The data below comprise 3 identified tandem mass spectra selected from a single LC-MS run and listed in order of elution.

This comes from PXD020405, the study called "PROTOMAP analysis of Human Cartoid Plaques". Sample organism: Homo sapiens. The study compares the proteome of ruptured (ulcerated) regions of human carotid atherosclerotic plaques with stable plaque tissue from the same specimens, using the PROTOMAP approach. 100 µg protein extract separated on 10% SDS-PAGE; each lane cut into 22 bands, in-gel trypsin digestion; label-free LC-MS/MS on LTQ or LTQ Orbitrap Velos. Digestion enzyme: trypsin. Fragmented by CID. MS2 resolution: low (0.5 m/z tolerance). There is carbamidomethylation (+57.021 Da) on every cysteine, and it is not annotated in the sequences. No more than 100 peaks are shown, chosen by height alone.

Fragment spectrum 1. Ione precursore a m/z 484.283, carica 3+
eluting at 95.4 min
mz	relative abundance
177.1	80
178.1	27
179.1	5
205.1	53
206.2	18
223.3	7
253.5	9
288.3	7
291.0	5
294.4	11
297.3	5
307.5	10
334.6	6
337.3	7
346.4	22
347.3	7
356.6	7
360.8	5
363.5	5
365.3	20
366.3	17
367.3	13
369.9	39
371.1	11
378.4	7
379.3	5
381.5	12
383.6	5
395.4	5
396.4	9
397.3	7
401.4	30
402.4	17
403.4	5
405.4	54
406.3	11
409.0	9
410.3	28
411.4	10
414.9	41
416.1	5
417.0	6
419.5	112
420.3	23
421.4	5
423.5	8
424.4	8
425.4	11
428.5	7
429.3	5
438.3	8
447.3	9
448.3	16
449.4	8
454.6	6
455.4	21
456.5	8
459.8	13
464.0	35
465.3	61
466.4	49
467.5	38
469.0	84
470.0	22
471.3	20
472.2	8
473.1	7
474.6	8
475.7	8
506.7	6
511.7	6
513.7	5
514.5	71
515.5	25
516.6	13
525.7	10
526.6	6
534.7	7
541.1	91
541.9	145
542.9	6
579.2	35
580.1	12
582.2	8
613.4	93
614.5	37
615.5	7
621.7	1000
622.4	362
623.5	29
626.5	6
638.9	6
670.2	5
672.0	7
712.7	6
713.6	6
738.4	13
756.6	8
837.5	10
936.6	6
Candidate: LCLMGHKPILLR
P(correct): 90%
Elemental formula: C65H115N19O14S2
Cleavages seen: 2 of 11
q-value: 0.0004
Protein: 5'-3' DNA helicase ZGRF1 (ZGRF1, Q86YA3)
Order not fixed by the main ion series: L1-P8, L10-R12
Fragment annotation: [(401.4, "y(3)"), (514.5, "y(4)"), (469.0, "b(8)^2+"), (515.5, "y(4) iso1")]

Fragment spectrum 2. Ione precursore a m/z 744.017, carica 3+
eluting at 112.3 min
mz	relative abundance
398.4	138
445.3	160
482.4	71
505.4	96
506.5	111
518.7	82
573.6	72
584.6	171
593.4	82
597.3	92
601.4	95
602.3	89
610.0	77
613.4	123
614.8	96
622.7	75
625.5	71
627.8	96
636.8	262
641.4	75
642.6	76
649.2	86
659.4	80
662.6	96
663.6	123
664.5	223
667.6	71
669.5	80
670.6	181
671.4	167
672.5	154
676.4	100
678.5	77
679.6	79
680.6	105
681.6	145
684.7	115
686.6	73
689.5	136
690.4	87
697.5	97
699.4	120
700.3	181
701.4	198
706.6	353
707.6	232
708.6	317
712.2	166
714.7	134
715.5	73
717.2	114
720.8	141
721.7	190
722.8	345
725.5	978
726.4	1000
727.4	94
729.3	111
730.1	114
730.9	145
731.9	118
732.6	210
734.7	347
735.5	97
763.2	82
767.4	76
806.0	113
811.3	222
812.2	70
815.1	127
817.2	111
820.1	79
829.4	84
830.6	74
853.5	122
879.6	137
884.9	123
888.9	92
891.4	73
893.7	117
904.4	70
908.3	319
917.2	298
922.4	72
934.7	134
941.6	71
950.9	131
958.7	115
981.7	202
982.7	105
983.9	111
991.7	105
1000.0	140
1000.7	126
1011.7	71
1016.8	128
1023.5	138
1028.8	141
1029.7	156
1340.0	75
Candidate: IGGGIGFGGLEAM[+15.9949]NSM[+15.9949]GGFGGVGR
P(correct): 90%
Elemental formula: C94H148N28O31S2
Cleavages seen: 14 of 23
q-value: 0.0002
Protein: Myelin expression factor 2 (MYEF2, Q9P2K5)
Order not fixed by the main ion series: I1-I5, G9-L10, M13-S15
Fragment annotation: [(445.3, "y(5)"), (706.6, "y(8)"), (853.5, "y(9)"), (601.4, "y(12)^2+"), (701.4, "y(14)^2+"), (815.1, "y(17)^2+"), (888.9, "y(18)^2+"), (917.2, "y(19)^2+"), (398.4, "b(5)"), (659.4, "b(8)"), (958.7, "b(11)"), (1029.7, "b(12)"), (763.2, "b(16)^2+"), (820.1, "b(18)^2+"), (893.7, "b(19)^2+"), (950.9, "b(21)^2+"), (1000.0, "b(22)^2+"), (1028.8, "b(23)^2+"), (908.3, "y(19)-H2O^2+"), (584.6, "b(7)-H2O"), (641.4, "b(8)-H2O"), (1011.7, "b(12)-H2O"), (636.8, "y(13)^2+ or b(14)-H2O^2+"), (689.5, "b(15)^2+ or y(8)-NH3")]

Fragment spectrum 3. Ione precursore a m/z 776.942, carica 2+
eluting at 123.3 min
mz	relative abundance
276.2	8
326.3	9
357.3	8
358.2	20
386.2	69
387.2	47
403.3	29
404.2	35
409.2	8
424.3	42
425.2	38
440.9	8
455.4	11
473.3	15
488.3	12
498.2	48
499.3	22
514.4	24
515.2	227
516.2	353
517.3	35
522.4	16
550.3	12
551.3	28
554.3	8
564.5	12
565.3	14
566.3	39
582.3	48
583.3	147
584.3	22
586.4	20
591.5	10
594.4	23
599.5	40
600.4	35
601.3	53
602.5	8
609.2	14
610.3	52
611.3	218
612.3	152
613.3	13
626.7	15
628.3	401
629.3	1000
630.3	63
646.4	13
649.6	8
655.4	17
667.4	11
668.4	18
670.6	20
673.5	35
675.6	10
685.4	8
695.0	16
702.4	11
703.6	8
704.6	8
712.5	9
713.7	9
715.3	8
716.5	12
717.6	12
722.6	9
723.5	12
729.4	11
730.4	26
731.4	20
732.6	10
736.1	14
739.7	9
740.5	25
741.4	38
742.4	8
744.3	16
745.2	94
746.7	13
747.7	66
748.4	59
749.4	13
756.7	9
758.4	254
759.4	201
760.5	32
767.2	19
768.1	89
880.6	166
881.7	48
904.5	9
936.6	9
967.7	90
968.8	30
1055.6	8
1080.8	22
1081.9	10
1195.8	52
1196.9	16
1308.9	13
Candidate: M[+15.9949]PLDLSPLATPIIR
P(correct): 90%
Elemental formula: C70H121N17O20S
Cleavages seen: 6 of 13
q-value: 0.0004
Protein: Cyclic AMP-dependent transcription factor ATF-2 (ATF2, P15336)
Order not fixed by the main ion series: M1-L3, P7-A9, P11-R14
Fragment annotation: [(498.2, "y(4)"), (599.5, "y(5)"), (880.6, "y(8)"), (967.7, "y(9)"), (1080.8, "y(10)"), (1195.8, "y(11)"), (358.2, "b(3)"), (673.5, "b(6)"), (582.3, "y(5)-NH3"), (768.1, "prec-H2O^2+"), (499.3, "y(4) iso1"), (881.7, "y(8) iso1"), (968.8, "y(9) iso1"), (1081.9, "y(10) iso1"), (1196.9, "y(11) iso1")]